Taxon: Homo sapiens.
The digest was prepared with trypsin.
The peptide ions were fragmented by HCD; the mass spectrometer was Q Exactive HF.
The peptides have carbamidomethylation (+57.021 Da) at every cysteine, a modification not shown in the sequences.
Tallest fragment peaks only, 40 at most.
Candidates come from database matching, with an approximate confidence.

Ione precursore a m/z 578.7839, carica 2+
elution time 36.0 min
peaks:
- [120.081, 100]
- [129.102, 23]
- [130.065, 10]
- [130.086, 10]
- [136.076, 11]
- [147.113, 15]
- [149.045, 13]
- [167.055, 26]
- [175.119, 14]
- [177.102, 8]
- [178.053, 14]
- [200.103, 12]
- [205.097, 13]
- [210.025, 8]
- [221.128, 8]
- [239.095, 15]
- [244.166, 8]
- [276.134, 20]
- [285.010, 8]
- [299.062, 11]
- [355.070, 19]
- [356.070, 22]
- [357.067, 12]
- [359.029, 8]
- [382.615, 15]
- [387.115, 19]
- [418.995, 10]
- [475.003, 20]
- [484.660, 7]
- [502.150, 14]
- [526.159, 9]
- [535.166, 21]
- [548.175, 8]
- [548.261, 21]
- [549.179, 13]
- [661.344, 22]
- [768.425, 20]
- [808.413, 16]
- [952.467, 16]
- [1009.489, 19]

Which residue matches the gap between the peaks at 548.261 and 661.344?
A difference of 113.083 is observed; it matches leucine or isoleucine (L/I), residue mass 113.084.

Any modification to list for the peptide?
No reportable modification.

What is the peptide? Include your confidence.
FGGSFLNCVR 99%

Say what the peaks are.
* 120.081 = F immonium
* 175.119 = y(1)+
* 177.102 = a(2)+
* 205.097 = b(2)+
* 548.261 = y(4)+
* 661.344 = y(5)+
* 808.413 = y(6)+
* 952.467 = y(8)+
* 1009.489 = y(9)+

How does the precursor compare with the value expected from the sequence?
The error is +3.2 ppm relative to the theoretical m/z of 578.7820.

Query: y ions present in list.
y1, y4, y5, y6, y8 and y9.

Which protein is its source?
Queuosine 5'-phosphate N-glycosylase/hydrolase (QNG1, Q5T6V5), residues 163 to 172.

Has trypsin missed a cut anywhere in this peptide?
Zero.